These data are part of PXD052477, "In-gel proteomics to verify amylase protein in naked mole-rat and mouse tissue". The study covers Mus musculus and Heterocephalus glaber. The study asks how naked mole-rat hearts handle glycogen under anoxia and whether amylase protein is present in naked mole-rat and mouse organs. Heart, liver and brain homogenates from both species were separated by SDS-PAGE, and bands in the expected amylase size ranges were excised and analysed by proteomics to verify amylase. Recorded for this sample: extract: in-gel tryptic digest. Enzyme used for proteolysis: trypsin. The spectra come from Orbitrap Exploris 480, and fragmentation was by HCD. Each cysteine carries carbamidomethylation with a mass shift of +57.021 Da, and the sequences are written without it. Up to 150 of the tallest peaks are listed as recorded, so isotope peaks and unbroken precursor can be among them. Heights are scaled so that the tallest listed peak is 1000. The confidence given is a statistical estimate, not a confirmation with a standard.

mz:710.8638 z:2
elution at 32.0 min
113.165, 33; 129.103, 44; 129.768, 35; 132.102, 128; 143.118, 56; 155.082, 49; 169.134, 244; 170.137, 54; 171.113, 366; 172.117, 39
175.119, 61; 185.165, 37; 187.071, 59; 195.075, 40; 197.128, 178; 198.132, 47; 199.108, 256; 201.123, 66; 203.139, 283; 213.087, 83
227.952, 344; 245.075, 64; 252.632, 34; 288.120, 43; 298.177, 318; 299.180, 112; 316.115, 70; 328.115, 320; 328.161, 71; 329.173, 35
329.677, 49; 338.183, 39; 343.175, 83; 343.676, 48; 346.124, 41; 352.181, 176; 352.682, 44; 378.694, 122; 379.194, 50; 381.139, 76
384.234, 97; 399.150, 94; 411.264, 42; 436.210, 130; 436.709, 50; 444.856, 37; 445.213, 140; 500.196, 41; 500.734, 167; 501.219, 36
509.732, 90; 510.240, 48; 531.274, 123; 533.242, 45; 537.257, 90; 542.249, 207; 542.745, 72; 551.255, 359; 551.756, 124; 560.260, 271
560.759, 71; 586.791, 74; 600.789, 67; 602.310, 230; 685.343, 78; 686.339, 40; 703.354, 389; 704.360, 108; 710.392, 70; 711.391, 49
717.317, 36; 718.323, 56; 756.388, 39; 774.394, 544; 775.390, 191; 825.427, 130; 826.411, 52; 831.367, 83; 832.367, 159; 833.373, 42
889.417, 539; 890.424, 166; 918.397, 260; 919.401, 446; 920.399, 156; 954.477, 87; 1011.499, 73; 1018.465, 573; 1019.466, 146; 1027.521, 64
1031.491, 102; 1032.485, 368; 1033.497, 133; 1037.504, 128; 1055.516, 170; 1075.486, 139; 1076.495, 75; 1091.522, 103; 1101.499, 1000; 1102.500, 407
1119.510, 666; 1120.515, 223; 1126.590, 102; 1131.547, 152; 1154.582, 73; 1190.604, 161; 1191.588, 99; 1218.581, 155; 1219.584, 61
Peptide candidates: {"RVQM[+15.9949]ATADETVAL": "highly likely"}
Mods: oxidation on M4 | Molecular formula: C58H101N17O22S | Calculated mass: 1419.7028 Da | Mass error: +7.2 ppm | Bond coverage: 10 of 12 | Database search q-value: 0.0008 | Peptide ends: one end was not made by the enzyme
Identified fragments: 132.102 (y1), 143.118 (internal VA-CO), 171.113 (internal VA), 172.117 (internal VA iso1), 187.071 (internal AD), 201.123 (internal TV), 203.139 (y2), 245.075 (internal DE), 288.120 (internal TAD), 316.115 (internal ADE), 328.115 (internal DET-H2O), 343.175 (b6-H2O++), 343.676 (b6-H2O++ iso1), 346.124 (internal DET), 352.181 (b6++), 352.682 (b6++ iso1), 378.694 (b7-H2O++), 379.194 (b7-H2O++ iso1), 384.234 (b3), 436.210 (b8-H2O++), 436.709 (b8-H2O++ iso1), 445.213 (b8++), 500.734 (b9-H2O++), 501.219 (b9-NH3++), 509.732 (b9++), 531.274 (b4), 551.255 (b10-H2O++), 551.756 (b10-H2O++ iso1), 560.260 (b10++), 560.759 (b10++ iso1), 600.789 (b11-H2O++), 602.310 (b5), 685.343 (b6-H2O), 703.354 (b6), 704.360 (b6 iso1), 710.392 (b7-CH4SO), 711.391 (b7-CH4SO iso1), 756.388 (b7-H2O), 774.394 (b7), 775.390 (b7 iso1), 825.427 (b8-CH4SO), 889.417 (b8), 890.424 (b8 iso1), 1018.465 (b9), 1019.466 (b9 iso1), 1055.516 (b10-CH4SO), 1091.522 (a10), 1101.499 (b10-H2O), 1102.500 (b10-H2O iso1), 1119.510 (b10), 1120.515 (b10 iso1), 1154.582 (b11-CH4SO), 1218.581 (b11), 1219.584 (b11 iso1)